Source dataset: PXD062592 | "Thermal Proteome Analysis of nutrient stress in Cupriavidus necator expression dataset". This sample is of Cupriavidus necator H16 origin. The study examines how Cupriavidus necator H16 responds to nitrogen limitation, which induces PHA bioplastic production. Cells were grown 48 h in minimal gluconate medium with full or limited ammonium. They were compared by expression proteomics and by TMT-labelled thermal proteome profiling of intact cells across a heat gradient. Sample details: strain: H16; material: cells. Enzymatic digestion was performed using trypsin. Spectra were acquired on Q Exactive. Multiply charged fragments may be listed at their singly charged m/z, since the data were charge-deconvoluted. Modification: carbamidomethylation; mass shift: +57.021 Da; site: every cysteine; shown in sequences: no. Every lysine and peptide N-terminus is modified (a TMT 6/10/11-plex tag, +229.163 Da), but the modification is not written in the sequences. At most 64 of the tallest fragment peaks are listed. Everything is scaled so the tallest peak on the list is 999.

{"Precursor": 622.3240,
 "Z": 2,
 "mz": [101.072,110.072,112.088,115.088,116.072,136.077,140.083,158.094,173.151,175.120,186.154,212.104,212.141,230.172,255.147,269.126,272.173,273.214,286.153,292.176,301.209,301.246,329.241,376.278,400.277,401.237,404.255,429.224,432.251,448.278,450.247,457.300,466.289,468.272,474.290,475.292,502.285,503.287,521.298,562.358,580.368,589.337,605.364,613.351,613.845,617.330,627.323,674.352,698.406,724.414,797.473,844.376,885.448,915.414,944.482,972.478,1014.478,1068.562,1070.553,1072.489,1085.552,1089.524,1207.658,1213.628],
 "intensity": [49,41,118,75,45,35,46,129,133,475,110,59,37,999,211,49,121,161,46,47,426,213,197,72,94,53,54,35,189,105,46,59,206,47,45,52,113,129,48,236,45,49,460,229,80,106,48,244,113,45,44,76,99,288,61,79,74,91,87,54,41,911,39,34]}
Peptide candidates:
1) VAGCGPNSPR [0.99]
Modified residues: only the fixed ones; Elemental formula: C48[13C]4H87N16[15N]O16S; Calculated mass: 1242.6342 Da; Precursor mass error: -0.6 ppm; From protein: Acetoacetyl-CoA reductase (phaB, P14697); Protein positions: 31-40; Species: Cupriavidus necator; Precursor neutral mass: 1242.633 Da; Order not fixed by the main ion series: P6-N7
Marked peaks: immonium R-NH3 = 112.088; y1-NH3 = 158.094; y1 = 175.120; whole tag = 230.172; y2-NH3 = 255.147; int. GPN = 269.126; y2 = 272.173; a1 = 301.246; b1 = 329.241; b2 = 400.277; b3 = 457.300; a4 = 589.337; b4 = 617.330; y6 = 627.323; b5 = 674.352; y8 = 844.376; b7 = 885.448; y9 = 915.414; a8 = 944.482; b8 = 972.478